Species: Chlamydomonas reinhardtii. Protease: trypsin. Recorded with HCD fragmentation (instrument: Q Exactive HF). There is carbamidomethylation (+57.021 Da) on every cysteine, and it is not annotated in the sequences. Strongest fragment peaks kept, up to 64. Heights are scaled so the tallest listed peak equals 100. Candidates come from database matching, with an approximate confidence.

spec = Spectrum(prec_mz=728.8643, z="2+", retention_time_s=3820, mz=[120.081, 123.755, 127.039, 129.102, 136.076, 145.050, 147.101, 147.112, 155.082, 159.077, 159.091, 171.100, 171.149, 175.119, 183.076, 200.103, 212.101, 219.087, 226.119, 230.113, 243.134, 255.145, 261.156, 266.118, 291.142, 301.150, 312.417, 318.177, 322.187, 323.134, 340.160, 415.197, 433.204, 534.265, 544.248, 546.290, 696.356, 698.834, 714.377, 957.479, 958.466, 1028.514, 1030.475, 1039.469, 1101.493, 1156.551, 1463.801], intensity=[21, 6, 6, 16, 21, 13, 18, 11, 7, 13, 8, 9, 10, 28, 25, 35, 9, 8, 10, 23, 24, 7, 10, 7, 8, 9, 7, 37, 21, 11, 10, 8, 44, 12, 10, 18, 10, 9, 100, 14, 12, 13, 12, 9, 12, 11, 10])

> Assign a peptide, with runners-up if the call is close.
#1 AQTGAAGWPALN[+0.9840]GGGK | 0.99

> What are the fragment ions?
y8: 714.377
y5: 433.204
y4: 318.177
b2: 200.103
b2-NH3: 183.076
internal QT: 230.113
y6: 546.290
y1-H2O: 129.102
y10: 957.479
y11: 1028.514
internal TG: 159.077
y1: 147.112
b4-H2O: 340.160
y3: 261.156
internal QT-H2O: 212.101
b3: 301.150
imm. W: 159.091

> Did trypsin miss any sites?
Count: 0.

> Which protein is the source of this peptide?
Flagellar associated protein (CHLRE_09g387689v5, A0A2K3DDV4), residues 569 to 584.

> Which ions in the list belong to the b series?
b2 and b3.